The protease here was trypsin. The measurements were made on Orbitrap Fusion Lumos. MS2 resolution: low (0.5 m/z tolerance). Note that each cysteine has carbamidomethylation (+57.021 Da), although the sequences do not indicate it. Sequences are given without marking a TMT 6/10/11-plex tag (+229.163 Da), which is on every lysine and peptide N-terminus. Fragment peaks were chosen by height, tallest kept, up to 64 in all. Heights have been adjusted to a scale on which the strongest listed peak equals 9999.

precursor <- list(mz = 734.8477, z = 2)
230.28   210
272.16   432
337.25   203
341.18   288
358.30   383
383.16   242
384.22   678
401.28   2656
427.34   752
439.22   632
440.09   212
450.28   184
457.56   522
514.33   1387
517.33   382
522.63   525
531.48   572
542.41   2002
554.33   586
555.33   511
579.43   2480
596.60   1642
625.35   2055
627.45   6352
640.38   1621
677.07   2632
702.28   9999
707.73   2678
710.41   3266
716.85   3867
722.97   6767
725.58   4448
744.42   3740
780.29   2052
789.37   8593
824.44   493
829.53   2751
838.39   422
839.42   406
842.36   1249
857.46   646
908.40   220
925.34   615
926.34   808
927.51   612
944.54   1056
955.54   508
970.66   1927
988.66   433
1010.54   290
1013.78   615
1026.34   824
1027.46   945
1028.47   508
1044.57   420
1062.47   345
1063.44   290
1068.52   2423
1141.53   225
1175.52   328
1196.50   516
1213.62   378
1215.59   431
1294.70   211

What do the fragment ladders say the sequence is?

The precursor is at m/z 734.8477, its charge is 2+, and its neutral mass is 1467.681 Da.

y series, read from the C-terminus, starting from water plus a proton (19.018):
y 401.28: +382.26 = residues left unassigned
y 514.33: +113.05 = L/I
y 627.45: +113.12 = L/I
y 829.53: +202.08 = a gap that fits A + M, or D + S, or T + T (order open)
y 944.54: +115.01 = D
End of the y ladder to MH+: 524.15 = residues left unassigned

Here is the b series, read from the N-terminus and starting from a proton (1.007):
b1 358.30: +357.29 = Q with the terminal +229.16
b 640.38: +282.08 = residues left unassigned
b 842.36: +201.98 = a gap that fits A + M, or D + S, or T + T (order open)
b 955.54: +113.18 = L/I
b 1068.52: +112.98 = L/I
b 1294.70: +226.18 = a gap that fits E + P, or L/I + L/I (order open)
Step from the last b ion to MH+ less water: 155.98 = R

The complement of y 944.54 lies 166.86 from b 358.30: residues left unassigned

Combined: Q(166.86 Da)D(201.98 Da)LL(226.18 Da)R. These steps give only the mass of each gap. Mass does not tell L from I, so L stands for either.

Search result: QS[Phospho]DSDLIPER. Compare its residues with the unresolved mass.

The gap of 166.86 is S[Phospho], calculated 166.998.
The gap of 201.98 is SD, calculated 202.059.
The gap of 226.18 is PE, calculated 226.095.
Calculated mass 1467.681 Da; observed 1467.681 Da.

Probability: 99%
Interpreted peaks: y3 +PER at 401.28 | y4 +I at 514.33 | y5 +L at 627.45 | y7 +SD at 829.53 | y8 +D at 944.54 | b1 +Q at 358.30 | b3 +S[Phospho]D at 640.38 | b5 +SD at 842.36 | b6 +L at 955.54 | b7 +I at 1068.52 | b9 +PE at 1294.70 | y3-18 at 383.16 | y3-17 at 384.22 | b2-98 at 427.34 | b3-98 at 542.41 | b4-17 at 710.41 | b5-98 at 744.42 | b5-18 at 824.44 | b6-98 at 857.46 | b7-98 at 970.66 | precursor-18^2 at 725.58